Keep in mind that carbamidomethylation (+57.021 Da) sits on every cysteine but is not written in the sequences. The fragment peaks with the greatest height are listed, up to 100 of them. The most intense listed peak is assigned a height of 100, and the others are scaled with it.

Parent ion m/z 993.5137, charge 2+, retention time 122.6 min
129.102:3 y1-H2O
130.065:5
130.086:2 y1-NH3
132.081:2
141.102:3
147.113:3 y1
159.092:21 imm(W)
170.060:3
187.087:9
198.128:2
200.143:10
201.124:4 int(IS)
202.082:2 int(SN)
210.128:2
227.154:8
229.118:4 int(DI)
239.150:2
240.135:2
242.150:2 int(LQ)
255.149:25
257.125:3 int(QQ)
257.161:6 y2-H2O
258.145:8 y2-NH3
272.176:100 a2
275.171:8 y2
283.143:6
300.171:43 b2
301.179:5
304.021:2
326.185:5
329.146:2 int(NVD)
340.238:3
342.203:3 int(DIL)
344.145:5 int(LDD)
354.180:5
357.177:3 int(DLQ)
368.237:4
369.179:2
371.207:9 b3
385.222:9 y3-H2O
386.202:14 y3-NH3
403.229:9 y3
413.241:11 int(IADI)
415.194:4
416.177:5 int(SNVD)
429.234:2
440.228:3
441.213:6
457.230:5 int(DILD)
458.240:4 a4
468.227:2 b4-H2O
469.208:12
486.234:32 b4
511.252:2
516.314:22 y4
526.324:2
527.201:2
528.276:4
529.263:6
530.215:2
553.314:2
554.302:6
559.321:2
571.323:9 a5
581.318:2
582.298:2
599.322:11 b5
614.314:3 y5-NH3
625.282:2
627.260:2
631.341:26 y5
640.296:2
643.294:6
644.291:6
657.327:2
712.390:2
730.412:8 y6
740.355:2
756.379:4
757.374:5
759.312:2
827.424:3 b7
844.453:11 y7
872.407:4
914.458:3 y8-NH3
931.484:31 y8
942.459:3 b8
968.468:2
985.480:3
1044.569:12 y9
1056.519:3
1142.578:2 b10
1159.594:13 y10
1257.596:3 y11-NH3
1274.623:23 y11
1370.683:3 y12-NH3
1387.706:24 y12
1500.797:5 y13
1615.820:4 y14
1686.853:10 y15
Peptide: WIADILDDISNVDLQQK
Confidence in the match: 99%
Molecular formula: C88H140N22O30
Precursor error: +1.1 ppm
Explained intensity: 72%
Backbone bonds with an ion: 15 of 16
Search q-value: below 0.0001
Protein match: Serine hydroxymethyltransferase (glyA, A0ABN0BBL3)
Position in protein: 380-396
Order not shown by the fragments: W1-I2

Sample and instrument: Sample species: Helicobacter cinaedi CCUG 18818 = ATCC BAA-847. Experimental condition: strain: ATCC BAA-847. Proteins were proteolysed with trypsin. Measured on Q Exactive HF.